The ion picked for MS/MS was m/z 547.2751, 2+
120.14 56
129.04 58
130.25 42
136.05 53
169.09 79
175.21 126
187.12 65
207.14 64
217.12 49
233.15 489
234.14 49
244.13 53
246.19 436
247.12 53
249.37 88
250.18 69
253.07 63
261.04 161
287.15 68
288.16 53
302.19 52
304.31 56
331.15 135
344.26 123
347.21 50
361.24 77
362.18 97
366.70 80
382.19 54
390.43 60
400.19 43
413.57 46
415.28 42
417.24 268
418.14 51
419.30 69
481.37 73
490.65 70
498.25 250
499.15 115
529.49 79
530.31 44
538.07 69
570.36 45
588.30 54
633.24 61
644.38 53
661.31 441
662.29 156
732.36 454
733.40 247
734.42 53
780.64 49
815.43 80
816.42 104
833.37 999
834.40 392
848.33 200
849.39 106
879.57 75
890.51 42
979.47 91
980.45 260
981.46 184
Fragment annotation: 175.21 -> y1 +R, 246.19 -> y2 +A, 361.24 -> y3 +D, 498.25 -> y4 +H, 661.31 -> y5 +Y, 331.15 -> y5^2, 732.36 -> y6 +A, 366.70 -> y6^2, 833.37 -> y7 +T, 417.24 -> y7^2, 980.45 -> y8 +F, 261.04 -> b2 +LF, 362.18 -> b3 +T, 733.40 -> b6 +AYH, 848.33 -> b7 +D, 644.38 -> y5-NH3, 815.43 -> y7-H2O, 816.42 -> y7-NH3, 415.28 -> b4-H2O, 233.15 -> a2, 344.26 -> b3-H2O or y3-NH3, 120.14 -> imm(F), 136.05 -> imm(Y), 662.29 -> y5 M+1, 734.42 -> b6 M+1, 834.40 -> y7 M+1, 849.39 -> b7 M+1, 981.46 -> y8 M+1
Peptide matches:
  LFTAYHDAR - 99%
Mods: none; Chemical formula: C50H72N14O14; Calculated monoisotopic mass: 1092.5352 Da; Precursor mass error: +0.4 ppm; Explained intensity: 74%; Cleavages seen: 8 of 8; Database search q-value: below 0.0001

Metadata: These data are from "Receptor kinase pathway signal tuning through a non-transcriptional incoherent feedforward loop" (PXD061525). The sample comes from Arabidopsis thaliana. Conditions of this sample: treatment: CLE45 peptide; material: roots; dose: 20 nM; time: 3 h treatment; extract: anti-GFP immunoprecipitate, gel lane 15-250 kDa. Digested with trypsin. Which instrument? Orbitrap Fusion. Fragment m/z values are accurate only to about 0.5.